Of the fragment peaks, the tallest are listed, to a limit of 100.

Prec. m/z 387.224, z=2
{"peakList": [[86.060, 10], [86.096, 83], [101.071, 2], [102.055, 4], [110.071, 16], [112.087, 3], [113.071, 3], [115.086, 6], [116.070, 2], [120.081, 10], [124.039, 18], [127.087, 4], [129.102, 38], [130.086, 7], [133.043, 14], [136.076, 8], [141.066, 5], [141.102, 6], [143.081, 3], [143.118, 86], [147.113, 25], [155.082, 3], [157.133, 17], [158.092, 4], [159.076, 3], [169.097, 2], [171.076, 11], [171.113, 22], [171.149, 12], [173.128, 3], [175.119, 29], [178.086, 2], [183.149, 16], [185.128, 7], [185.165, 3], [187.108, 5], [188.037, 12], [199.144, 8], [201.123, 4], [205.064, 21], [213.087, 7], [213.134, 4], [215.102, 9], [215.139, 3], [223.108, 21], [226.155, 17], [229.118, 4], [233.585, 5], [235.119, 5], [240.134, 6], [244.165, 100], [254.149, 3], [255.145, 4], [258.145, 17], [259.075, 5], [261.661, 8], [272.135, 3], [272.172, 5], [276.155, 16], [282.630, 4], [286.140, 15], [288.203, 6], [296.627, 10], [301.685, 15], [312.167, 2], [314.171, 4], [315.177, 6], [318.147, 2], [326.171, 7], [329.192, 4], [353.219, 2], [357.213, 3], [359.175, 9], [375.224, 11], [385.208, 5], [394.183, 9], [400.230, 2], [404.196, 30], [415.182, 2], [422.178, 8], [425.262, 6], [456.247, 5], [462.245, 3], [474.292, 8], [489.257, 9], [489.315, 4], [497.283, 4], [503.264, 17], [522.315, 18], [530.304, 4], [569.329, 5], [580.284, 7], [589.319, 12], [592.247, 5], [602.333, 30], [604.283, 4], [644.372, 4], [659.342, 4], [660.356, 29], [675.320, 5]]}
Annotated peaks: 147.11 is y1, 276.16 is y2, 375.22 is y3, 474.29 is y4, 589.32 is y5, 660.36 is y6, 185.13 is b2, 129.10 is y1-H2O, 130.09 is y1-NH3, 258.15 is y2-H2O, 357.21 is y3-H2O, 157.13 is a2, 286.14 is ADV internal, 314.17 is DVV internal, 385.21 is ADVV internal, 86.10 is imm L/I, 102.06 is imm E
Ranked matches:
- IADVVEK [99%]
Elemental formula: C34H60N8O12
Matched intensity: 27%
Backbone bonds with an ion: 6 of 6
Termini: one end was not made by the enzyme

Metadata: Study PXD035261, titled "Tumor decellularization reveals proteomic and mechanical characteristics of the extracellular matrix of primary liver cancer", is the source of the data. In terms of species, the sample is from Homo sapiens. The proteins were cleaved with trypsin. These are HCD spectra acquired on Orbitrap Fusion Lumos.